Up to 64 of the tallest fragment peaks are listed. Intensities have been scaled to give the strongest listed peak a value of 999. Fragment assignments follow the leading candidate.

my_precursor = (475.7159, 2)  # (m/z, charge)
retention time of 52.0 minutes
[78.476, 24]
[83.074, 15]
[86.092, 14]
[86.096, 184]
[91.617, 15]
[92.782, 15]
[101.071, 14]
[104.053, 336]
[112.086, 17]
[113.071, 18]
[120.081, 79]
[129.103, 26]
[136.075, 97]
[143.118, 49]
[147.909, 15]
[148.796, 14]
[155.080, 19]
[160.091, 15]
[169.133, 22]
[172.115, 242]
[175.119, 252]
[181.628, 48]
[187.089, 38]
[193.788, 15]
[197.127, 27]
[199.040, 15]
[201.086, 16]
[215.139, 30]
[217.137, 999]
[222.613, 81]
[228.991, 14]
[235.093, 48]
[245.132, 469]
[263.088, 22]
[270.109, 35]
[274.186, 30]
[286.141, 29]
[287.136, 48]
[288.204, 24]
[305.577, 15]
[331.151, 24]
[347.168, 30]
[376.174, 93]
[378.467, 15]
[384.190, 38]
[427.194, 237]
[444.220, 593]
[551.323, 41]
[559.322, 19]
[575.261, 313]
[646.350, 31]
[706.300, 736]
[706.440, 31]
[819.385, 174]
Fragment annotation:
175.119	y1 +R
347.168	y3 +GD
444.220	y4 +P
222.613	y4(2+)
575.261	y5 +M
706.300	y6 +M
819.385	y7 +L
245.132	b2 +ML
376.174	b3 +M
427.194	y4-NH3
217.137	a2
155.080	int. PG
235.093	int. MM-CO
263.088	int. MM
270.109	int. PGD
86.096	immonium L/I
104.053	immonium M
112.086	immonium R-NH3
Potential peptides: {"MLMMPGDR": "99%"}
Modifications: none; Monoisotopic mass: 949.4184 Da; Mass error: -1.2 ppm; Bond coverage: 6 of 7; Residues the ladder does not order: G6-D7

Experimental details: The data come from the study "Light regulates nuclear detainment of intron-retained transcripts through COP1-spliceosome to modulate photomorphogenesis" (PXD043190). Source species: Arabidopsis thaliana. Recorded for this sample: genotype: DCS3 overexpression (HA tag); treatment: immunoprecipitation bait DCS3 (HA tag). The digest was prepared with trypsin. Acquisition: HCD on Orbitrap Fusion.